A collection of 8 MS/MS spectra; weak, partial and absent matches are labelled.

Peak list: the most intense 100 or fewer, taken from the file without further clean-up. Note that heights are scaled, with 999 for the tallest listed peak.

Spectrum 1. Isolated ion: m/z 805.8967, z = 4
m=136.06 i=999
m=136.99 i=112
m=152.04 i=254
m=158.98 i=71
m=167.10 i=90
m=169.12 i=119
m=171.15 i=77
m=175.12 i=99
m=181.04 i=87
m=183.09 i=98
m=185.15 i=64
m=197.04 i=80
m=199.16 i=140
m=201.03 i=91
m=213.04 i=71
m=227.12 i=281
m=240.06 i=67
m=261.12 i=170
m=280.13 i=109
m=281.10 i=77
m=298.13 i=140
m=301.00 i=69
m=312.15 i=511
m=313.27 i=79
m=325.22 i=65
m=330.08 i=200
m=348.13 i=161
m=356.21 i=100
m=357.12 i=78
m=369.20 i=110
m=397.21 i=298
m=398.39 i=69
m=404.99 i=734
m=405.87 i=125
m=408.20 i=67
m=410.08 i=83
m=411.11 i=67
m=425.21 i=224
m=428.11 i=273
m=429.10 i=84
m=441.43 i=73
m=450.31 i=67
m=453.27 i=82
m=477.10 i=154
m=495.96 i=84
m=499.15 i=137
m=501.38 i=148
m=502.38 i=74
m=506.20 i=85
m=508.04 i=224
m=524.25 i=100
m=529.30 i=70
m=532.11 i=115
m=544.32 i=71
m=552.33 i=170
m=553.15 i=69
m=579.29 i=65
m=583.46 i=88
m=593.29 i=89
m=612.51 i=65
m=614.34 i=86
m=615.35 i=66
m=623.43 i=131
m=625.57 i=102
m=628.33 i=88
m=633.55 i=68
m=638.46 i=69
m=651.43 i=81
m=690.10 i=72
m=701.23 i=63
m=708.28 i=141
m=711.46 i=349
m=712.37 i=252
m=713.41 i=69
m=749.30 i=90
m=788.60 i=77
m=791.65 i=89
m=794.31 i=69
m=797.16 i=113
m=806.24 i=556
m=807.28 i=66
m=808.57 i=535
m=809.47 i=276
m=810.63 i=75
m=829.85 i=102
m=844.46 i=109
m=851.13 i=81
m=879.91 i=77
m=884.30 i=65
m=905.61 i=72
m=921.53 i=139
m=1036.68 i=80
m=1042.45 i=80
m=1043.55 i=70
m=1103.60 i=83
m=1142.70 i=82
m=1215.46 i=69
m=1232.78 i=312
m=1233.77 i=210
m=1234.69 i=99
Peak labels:
ion	m/z
y7++	404.99
y7	808.57
y6	711.46
y11	1232.78
y7 13C	809.47
b5	428.11
y11 13C	1233.77
y4	501.38
y8	921.53
b9	844.46
y1	175.12
b7	628.33
y5	614.34
b5 13C	429.10
y9	1036.68
b11-H3PO4	1042.45
b2	171.15
Peptide: VAGEAAETDS(+79.97)EPEPEPTVVPVDLPPLVVQR [low]; or VAGEAAETDSEPEPEPT(+79.97)VVPVDLPPLVVQR [very low]; or VAGEAAET(+79.97)DSEPEPEPTVVPVDLPPLVVQR [very low]

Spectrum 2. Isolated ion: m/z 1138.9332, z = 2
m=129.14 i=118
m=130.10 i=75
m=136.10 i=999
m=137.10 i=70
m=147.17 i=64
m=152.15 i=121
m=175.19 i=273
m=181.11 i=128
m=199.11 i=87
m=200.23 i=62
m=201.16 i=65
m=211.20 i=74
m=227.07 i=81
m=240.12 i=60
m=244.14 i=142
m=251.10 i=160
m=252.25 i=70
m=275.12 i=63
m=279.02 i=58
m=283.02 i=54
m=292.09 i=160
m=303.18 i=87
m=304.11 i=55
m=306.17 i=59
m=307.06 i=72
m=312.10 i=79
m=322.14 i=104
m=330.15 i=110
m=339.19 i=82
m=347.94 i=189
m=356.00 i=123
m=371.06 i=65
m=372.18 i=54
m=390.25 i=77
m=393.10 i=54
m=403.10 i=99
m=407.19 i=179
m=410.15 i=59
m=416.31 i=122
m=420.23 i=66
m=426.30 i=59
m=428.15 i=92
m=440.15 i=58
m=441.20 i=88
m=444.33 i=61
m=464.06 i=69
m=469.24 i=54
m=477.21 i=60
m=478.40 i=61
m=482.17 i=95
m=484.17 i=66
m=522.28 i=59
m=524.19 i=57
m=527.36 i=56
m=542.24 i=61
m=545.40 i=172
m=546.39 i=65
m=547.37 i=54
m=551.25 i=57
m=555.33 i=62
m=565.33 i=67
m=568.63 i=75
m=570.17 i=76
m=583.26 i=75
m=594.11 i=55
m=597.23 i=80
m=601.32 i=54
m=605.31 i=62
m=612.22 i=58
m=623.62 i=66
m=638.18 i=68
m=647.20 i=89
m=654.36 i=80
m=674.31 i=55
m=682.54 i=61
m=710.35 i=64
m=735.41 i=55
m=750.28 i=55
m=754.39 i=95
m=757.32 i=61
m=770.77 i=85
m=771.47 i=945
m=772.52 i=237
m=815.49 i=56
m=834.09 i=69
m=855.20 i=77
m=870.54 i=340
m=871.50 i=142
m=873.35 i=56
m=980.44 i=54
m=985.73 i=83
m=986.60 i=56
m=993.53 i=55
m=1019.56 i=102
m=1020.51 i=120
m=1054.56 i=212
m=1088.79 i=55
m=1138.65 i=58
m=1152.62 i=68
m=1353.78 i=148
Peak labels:
ion	m/z
immonium Y	136.10
y6	771.47
y7	870.54
y1	175.19
y6 13C	772.52
y9-H3PO4	1054.56
y4	545.40
y7 13C	871.50
y3	416.31
b3	322.14
y6-NH3	754.39
y2	303.18
y8	985.73
y9	1152.62
b5	565.33
y4 13C	546.39
b6-H2O	710.35
y4-H2O	527.36
y8 13C	986.60
y5	674.31
Peptide: SAYQDYDS(+79.97)DS(+79.97)DVPEELKR [medium]; or SAYQDY(+79.97)DSDS(+79.97)DVPEELKR [very low]

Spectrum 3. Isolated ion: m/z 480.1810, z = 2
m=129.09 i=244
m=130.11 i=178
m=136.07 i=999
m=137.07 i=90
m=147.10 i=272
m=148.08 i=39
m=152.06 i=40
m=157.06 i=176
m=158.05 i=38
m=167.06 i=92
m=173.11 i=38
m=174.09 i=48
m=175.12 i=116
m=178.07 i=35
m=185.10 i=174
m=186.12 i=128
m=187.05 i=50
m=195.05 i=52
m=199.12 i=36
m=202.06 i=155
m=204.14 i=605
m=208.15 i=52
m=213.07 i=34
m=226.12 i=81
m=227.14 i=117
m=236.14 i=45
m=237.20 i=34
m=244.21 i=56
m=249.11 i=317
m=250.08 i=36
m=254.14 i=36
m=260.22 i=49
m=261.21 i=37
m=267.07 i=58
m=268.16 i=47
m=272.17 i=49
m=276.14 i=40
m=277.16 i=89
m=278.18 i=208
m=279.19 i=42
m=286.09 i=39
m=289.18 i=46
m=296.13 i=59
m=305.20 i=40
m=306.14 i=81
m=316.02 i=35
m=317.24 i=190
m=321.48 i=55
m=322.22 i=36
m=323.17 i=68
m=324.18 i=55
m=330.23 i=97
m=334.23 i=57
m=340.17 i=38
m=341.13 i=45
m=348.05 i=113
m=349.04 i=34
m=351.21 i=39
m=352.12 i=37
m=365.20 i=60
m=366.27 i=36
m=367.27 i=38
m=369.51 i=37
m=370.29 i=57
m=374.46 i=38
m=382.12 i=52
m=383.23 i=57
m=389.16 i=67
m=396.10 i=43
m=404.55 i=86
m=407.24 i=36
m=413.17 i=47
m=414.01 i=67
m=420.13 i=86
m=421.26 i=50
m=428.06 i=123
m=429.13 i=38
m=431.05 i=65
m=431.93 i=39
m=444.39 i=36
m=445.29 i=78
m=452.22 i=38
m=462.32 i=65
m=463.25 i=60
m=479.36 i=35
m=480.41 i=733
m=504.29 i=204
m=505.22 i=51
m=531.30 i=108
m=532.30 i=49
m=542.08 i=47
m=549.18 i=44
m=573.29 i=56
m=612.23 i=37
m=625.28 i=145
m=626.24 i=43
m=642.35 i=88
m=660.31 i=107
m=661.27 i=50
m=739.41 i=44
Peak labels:
ion	m/z
y1	147.10
y1-H2O	129.09
y2	278.18
y4	504.29
b2-NH3	185.10
b2	202.06
y6-H3PO4	660.31
y5-H3PO4	573.29
y4 13C	505.22
y6-H3PO4 13C	661.27
b3-NH3	272.17
a2	174.09
b3	289.18
y3	407.24
Peptide: SNSS(+79.97)PEMK [fairly high]

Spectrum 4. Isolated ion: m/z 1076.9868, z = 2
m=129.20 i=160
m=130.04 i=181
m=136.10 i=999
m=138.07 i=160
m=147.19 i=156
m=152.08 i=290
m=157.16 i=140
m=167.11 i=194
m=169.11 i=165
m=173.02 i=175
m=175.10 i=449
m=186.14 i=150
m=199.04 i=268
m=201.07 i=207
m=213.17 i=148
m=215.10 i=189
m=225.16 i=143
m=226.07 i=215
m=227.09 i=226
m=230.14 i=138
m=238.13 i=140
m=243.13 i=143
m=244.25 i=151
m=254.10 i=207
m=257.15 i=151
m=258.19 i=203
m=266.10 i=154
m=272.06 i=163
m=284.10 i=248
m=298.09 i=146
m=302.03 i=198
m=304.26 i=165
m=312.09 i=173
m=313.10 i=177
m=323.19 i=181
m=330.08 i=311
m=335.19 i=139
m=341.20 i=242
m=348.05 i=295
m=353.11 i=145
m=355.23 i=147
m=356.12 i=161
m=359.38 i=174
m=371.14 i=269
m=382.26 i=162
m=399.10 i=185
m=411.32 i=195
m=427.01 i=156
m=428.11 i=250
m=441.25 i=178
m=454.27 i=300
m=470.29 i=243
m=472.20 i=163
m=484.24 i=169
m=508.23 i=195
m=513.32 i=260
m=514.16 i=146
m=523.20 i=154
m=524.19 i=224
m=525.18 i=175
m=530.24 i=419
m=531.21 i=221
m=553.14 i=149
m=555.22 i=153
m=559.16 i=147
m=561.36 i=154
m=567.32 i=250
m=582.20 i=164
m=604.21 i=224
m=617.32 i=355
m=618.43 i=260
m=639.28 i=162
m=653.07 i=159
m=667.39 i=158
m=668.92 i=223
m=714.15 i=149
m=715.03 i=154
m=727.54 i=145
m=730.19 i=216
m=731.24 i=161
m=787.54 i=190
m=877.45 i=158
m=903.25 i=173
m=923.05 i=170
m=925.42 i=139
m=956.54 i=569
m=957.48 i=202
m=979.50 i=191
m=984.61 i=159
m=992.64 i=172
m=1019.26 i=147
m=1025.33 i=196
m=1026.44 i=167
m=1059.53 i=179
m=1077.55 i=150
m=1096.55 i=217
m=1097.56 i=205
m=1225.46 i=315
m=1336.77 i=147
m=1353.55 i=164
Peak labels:
ion	m/z
y8	956.54
y1	175.10
y4	530.24
y5	617.32
y11-H3PO4	1225.46
b4-H2O	371.14
y4-NH3 or y9-H3PO4++	513.32
b3-H2O	284.10
y10-H3PO4	1096.55
y6	730.19
y8 13C	957.48
b3	302.03
y2	304.26
y12-H3PO4	1353.55
b5-H2O	472.20
b2-H2O	213.17
y1-H2O	157.16
Peptide: ETASTLVQEAS(+79.97)PELSPEER [high]

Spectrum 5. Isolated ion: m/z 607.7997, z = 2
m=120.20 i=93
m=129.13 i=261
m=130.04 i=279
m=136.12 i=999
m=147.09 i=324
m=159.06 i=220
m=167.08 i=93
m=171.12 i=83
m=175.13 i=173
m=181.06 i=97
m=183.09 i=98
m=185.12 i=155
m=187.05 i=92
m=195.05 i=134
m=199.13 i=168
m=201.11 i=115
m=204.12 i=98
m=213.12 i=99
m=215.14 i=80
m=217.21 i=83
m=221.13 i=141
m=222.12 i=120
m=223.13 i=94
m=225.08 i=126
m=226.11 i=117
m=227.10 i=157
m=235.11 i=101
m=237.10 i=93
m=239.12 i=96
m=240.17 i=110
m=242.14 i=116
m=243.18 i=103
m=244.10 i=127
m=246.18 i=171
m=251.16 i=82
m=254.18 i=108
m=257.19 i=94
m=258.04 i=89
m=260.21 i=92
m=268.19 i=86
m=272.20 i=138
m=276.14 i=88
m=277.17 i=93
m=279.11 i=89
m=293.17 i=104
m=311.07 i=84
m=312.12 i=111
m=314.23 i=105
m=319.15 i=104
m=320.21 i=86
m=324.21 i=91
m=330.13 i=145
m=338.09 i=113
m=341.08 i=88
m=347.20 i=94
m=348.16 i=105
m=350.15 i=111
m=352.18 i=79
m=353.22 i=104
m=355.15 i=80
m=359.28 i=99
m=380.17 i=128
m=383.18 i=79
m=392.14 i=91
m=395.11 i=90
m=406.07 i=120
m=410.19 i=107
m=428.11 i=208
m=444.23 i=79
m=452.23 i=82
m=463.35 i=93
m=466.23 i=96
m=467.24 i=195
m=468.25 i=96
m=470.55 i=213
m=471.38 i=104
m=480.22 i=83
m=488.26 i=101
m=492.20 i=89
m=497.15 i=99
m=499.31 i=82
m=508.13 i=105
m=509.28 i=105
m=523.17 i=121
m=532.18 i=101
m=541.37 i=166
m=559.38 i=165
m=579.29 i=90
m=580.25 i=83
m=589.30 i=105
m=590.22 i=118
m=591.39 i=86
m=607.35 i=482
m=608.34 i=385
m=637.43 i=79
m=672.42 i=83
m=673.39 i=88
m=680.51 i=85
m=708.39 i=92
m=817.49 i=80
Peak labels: no ion series assigned
Peptide: no confident match

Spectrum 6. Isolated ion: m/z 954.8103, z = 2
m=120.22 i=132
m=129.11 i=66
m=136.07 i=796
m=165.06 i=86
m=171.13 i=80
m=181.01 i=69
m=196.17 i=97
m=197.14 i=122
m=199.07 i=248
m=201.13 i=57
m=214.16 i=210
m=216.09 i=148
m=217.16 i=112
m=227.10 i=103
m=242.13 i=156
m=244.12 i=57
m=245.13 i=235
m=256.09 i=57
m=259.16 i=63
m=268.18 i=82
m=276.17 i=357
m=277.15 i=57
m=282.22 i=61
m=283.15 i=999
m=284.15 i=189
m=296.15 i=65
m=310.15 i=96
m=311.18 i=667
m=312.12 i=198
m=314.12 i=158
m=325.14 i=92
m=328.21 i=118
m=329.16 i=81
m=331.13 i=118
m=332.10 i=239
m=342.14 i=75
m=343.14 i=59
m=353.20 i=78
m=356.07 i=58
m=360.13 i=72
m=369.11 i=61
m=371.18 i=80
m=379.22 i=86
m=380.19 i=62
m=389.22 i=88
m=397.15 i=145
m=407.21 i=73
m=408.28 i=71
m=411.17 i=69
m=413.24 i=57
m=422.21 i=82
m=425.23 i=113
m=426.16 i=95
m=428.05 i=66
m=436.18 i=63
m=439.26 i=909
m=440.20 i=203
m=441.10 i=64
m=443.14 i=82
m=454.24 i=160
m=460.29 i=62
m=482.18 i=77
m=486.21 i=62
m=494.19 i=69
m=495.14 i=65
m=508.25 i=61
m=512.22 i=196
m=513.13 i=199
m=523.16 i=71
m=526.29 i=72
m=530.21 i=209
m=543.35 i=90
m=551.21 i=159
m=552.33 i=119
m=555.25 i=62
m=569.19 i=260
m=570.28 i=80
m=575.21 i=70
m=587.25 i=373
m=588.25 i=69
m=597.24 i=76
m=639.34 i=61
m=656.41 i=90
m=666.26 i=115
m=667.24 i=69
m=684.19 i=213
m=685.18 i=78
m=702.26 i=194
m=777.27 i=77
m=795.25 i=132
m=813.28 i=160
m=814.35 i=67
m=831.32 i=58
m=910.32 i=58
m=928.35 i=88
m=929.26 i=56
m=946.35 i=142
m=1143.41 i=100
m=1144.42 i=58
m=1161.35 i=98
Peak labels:
ion	m/z
a2	283.15
b3	439.26
b2	311.18
y3-H3PO4	332.10
y2-H2O	245.13
b3 13C	440.20
immonium F	120.22
b3-NH3	422.21
a3	411.17
b5	639.34
Peptide: YFQISQDEDGS(+79.97)ES(+79.97)ED [medium]; or YFQIS(+79.97)QDEDGSES(+79.97)ED [very low]

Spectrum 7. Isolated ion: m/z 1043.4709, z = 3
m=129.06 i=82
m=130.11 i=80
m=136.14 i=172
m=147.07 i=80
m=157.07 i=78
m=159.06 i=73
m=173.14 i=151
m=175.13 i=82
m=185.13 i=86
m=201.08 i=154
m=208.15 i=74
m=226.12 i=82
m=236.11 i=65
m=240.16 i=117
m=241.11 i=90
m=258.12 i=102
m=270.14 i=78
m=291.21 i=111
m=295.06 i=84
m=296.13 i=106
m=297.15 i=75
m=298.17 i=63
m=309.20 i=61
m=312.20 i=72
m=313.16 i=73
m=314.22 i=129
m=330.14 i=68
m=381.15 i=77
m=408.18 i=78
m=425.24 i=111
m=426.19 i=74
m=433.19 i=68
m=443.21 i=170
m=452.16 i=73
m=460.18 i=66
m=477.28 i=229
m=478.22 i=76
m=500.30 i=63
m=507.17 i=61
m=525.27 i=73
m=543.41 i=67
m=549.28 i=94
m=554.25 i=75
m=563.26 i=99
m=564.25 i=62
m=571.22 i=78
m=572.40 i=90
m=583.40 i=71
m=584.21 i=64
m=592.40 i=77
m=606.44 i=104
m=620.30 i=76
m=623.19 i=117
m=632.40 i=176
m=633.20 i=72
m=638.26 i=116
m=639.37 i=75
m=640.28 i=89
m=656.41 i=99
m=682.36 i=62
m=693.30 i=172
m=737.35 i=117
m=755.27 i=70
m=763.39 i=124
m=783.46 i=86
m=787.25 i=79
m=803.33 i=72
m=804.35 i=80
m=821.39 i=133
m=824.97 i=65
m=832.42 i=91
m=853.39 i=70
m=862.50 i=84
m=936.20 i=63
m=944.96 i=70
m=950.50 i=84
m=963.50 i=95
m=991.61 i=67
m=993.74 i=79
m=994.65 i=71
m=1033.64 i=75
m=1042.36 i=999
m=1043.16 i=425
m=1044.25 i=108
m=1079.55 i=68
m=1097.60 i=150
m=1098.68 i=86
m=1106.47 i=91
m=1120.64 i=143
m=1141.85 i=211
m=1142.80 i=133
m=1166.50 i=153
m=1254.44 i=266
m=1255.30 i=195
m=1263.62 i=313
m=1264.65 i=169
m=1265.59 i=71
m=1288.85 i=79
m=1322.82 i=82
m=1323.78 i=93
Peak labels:
ion	m/z
y22++	1254.44
y20++	1141.85
b2	201.08
a2	173.14
y9	1120.64
y6	763.39
y4	563.26
y19++	1106.47
y7	862.50
y1	175.13
y21+++	804.35
y23-H3PO4++	1288.85
y17++	993.74
y1-H2O	157.07
b3-H3PO4	270.14
y16++	944.96
y3-NH3	433.19
y8	991.61
Peptide: SLS(+79.97)SS(+79.97)PQAQPPRPAELSDEEVAELFQR [low]; or SLSS(+79.97)S(+79.97)PQAQPPRPAELSDEEVAELFQR [very low]; or SLS(+79.97)S(+79.97)SPQAQPPRPAELSDEEVAELFQR [very low]

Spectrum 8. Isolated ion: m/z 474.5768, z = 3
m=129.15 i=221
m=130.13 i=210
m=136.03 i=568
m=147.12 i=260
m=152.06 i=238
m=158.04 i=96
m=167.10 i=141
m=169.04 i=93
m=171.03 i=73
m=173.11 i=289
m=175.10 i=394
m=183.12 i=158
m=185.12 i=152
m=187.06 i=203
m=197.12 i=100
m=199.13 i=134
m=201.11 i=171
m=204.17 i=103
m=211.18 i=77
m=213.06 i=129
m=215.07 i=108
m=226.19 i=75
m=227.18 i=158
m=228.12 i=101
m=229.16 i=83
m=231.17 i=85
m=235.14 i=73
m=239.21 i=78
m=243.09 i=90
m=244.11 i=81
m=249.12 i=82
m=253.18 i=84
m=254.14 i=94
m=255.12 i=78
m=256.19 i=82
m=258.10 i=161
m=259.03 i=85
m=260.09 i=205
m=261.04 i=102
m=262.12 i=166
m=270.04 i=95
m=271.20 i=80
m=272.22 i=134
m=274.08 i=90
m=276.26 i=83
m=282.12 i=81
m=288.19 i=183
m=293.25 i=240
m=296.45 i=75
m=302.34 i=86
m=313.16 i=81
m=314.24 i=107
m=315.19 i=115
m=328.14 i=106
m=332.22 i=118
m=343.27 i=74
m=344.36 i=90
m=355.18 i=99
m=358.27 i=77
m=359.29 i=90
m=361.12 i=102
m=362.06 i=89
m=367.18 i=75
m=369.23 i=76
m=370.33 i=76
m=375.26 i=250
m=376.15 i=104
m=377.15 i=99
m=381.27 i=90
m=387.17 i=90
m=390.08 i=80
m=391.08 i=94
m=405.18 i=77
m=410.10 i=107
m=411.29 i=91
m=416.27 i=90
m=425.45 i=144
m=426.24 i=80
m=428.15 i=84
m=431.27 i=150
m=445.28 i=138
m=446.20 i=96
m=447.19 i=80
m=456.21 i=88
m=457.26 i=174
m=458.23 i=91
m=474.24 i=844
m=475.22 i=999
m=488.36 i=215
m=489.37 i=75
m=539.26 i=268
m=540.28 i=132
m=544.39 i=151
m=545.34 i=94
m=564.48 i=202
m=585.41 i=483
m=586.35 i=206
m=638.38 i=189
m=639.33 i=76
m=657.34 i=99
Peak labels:
ion	m/z
y5	585.41
y1	175.10
b5-H3PO4	539.26
y3	375.26
y4	488.36
y5 13C	586.35
b6-H3PO4	638.38
y2	288.19
b3-H3PO4	313.16
b6-H3PO4 13C	639.33
y4 13C	489.37
Peptide: SS(+79.97)RPEVTPISLR [low]; or S(+79.97)SRPEVTPISLR [very low]; or SSRPEVT(+79.97)PISLR [very low]

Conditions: This sample is of Mus musculus origin. The experiment used Orbitrap Fusion Lumos as its mass spectrometer. The fragment scans are low resolution (about ±0.5 m/z).